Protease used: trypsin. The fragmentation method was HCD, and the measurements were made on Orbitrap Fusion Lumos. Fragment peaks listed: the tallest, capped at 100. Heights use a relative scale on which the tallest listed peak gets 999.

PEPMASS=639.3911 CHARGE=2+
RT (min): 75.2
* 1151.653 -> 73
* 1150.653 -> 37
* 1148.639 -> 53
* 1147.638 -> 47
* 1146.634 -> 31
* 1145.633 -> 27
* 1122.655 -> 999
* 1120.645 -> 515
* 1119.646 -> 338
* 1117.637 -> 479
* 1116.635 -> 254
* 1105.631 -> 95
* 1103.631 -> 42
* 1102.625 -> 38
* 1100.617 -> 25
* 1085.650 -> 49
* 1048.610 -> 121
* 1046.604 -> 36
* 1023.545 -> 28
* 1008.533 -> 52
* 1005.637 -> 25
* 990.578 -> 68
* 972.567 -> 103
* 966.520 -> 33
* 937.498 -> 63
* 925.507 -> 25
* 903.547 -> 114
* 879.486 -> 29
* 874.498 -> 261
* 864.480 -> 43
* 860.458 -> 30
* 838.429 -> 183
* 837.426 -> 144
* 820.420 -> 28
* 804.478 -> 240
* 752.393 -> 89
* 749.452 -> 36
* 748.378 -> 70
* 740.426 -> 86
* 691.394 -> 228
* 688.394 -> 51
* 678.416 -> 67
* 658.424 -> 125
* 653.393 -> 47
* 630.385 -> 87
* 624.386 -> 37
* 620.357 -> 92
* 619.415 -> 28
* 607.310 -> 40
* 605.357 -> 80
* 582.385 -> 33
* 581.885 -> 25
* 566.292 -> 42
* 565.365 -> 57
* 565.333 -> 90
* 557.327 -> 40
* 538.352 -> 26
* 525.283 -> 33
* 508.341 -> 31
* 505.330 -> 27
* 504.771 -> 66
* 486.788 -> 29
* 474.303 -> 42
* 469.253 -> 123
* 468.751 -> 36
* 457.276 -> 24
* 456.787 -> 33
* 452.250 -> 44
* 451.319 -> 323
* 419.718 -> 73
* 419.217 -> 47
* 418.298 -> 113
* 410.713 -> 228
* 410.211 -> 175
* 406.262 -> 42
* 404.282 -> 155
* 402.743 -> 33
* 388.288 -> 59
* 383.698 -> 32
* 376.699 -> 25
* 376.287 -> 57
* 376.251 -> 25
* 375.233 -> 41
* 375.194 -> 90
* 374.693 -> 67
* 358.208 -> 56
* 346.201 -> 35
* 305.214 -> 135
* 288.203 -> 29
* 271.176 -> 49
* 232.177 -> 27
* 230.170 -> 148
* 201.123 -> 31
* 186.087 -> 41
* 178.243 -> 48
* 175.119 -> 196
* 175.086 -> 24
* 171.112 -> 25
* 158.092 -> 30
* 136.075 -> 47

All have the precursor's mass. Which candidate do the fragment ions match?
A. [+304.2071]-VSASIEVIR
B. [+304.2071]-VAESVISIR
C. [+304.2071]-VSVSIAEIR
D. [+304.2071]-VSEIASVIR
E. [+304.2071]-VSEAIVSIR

(E)
Matched b and y ions: 5 for A, 8 for B, 6 for C, 9 for D and 12 for E.

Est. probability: 0.99
Interpreted peaks: 175.119 y1, 288.203 y2, 375.233 y3, 474.303 y4, 658.424 y6, 874.498 y8, 404.282 b1, 620.357 b3, 691.394 b4, 804.478 b5, 903.547 b6, 990.578 b7, 158.092 y1-NH3, 271.176 y2-NH3, 358.208 y3-NH3, 457.276 y4-NH3, 972.567 b7-H2O, 1085.650 b8-H2O, 376.287 a1, 630.385 precursor-H2O++, 305.214 tag ion